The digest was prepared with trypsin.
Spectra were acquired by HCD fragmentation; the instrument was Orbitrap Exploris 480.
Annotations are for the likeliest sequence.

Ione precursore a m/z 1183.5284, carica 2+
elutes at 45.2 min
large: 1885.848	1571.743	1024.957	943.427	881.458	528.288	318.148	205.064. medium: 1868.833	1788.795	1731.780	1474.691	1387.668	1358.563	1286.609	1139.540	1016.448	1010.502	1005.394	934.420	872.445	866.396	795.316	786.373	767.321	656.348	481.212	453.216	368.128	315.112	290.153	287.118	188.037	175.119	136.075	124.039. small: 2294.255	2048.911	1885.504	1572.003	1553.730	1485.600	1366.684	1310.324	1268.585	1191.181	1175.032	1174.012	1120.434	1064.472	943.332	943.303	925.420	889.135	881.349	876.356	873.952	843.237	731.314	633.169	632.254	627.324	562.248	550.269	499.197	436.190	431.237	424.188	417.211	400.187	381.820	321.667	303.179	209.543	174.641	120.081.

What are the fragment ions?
[(175.119, "y1 +R"), (303.179, "y2 +Q"), (431.237, "y3 +Q"), (528.288, "y4 +P"), (656.348, "y5 +Q"), (881.458, "y7 +PQ"), (1010.502, "y8 +E"), (1139.540, "y9 +E"), (1286.609, "y10 +F"), (1387.668, "y11 +T"), (1474.691, "y12 +S"), (1571.743, "y13 +P"), (786.373, "y13^2"), (1731.780, "y14 +C[Carbamidomethyl]"), (866.396, "y14^2"), (1788.795, "y15 +G"), (1885.848, "y16 +P"), (943.427, "y16^2"), (2048.911, "y17 +Y"), (1024.957, "y17^2"), (205.064, "b2 +GM[Oxidation]"), (318.148, "b3 +I"), (481.212, "b4 +Y"), (795.316, "b7 +PGC[Carbamidomethyl]"), (1485.600, "b13"), (1553.730, "y13-H2O"), (1868.833, "y16-NH3"), (934.420, "y16-H2O^2"), (1016.448, "y17-NH3^2"), (417.211, "b4-CH4SO"), (731.314, "b7-CH4SO"), (290.153, "a3"), (453.216, "a4"), (767.321, "a7"), (315.112, "int. PGC[Carbamidomethyl]"), (424.188, "int. M[Oxidation]IY"), (499.197, "int. PGC[Carbamidomethyl]PS"), (562.248, "int. PSTFE"), (120.081, "imm(F)"), (136.075, "imm(Y)")]

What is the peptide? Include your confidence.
{"GM[Oxidation]IYPGC[Carbamidomethyl]PSTFEEPQQPQQR": "confident"}